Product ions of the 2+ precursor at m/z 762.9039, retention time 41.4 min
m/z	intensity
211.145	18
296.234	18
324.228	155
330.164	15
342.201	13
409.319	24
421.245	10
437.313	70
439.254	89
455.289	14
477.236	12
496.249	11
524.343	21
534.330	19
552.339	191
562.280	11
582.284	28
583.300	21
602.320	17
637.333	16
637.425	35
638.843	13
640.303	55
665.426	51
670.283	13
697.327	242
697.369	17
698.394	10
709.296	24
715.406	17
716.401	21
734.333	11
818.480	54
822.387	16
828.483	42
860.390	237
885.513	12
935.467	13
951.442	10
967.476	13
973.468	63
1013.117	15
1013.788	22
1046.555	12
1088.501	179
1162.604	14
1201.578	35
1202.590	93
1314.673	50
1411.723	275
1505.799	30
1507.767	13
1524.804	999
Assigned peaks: 496.249 -> y4; 640.303 -> y6 +GS; 697.327 -> y7 +G; 860.390 -> y8 +Y; 973.468 -> y9 +L; 1088.501 -> y10 +D; 1201.578 -> y11 +I; 1314.673 -> y12 +L; 1411.723 -> y13 +P; 211.145 -> b2 +LP; 324.228 -> b3 +L; 437.313 -> b4 +I; 552.339 -> b5 +D; 665.426 -> b6 +L; 828.483 -> b7 +Y; 885.513 -> b8 +G; 697.369 -> y13-H2O^2+; 534.330 -> b5-H2O; 296.234 -> a3; 409.319 -> a4; 524.343 -> a5; 637.425 -> a6; 1524.804 -> precursor; 342.201 -> internal LID; 439.254 -> internal PLID; 455.289 -> internal LIDL; 715.406 -> internal PLIDLY
Rank 1: LPLIDLYGGSYGTR
ID confidence: 0.99
PTMs: none
Chemical formula: C70H109N17O21
Monoisotopic mass: 1523.7984 Da
Precursor error: -3.4 ppm
Protein: Proline iminopeptidase (CCNA_00357, A0A0H3C4C7)
Species: Caulobacter vibrioides
Neutral mass: 1523.793 Da
Residues whose order the peaks leave open: G9-S10, Y11-R14

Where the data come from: Sample origin: Caulobacter vibrioides NA1000. Conditions of this sample: strain: NA1000; material: whole cells. Protease for the digest: trypsin. Acquisition instrument: timsTOF Pro.